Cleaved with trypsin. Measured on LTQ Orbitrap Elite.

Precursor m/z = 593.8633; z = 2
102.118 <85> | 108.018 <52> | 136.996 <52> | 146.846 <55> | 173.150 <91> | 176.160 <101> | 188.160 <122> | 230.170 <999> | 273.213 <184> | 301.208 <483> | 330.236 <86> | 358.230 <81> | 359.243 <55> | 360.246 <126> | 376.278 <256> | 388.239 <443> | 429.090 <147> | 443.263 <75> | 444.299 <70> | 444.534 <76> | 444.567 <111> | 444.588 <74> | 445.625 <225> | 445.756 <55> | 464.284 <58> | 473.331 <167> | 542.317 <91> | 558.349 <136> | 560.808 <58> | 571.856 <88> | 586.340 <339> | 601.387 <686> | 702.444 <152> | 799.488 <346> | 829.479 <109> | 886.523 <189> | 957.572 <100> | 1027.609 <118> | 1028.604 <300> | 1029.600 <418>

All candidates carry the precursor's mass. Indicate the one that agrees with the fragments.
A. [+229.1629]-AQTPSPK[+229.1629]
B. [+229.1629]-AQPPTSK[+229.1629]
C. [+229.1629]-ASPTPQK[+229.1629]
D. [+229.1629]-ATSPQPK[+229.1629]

Option C, [+229.1629]-ASPTPQK[+229.1629]. Count of matched b and y ions: 4 for A, 3 for B, 8 for C and 6 for D.

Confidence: firm
Interpreted peaks: {"376.278": "y1", "601.387": "y3", "702.444": "y4", "799.488": "y5", "886.523": "y6", "301.208": "b1", "388.239": "b2", "586.340": "b4", "273.213": "a1", "360.246": "a2", "558.349": "a4", "230.170": "whole tag"}